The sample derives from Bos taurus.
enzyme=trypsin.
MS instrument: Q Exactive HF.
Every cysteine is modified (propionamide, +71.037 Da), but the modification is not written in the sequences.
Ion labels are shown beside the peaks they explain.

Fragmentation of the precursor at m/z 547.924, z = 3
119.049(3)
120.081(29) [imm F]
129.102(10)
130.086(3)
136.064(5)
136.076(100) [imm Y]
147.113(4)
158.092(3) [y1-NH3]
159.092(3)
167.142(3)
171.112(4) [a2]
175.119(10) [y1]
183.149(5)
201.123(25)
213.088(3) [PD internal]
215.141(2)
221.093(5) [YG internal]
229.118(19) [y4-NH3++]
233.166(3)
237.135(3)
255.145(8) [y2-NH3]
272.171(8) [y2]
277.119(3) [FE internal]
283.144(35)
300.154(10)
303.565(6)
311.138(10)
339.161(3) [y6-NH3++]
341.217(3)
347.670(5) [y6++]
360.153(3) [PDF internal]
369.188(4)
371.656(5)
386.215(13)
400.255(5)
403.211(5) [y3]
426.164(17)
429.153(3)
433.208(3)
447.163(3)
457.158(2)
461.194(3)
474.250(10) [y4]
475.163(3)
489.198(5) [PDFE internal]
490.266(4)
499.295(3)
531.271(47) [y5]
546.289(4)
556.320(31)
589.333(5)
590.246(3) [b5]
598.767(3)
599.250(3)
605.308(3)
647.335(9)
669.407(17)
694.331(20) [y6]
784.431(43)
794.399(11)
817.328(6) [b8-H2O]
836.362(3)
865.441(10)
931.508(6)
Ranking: {"TPDFESTGLYGAMPR": 0.99}
Molecular formula: C72H108N18O24S | Matched intensity: 46% | Bond coverage: 7 of 14 | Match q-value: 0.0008 | Measured neutral mass: 1640.750 Da | Order not shown by the fragments: T1-E5, S6-L9
Likely interfering peptide: YFDLGLPNR [z=2] - 311.138 (b2); 386.215 (y3); 426.164 (b3); 499.295 (y4); 556.320 (y5); 669.407 (y6); 784.431 (y7)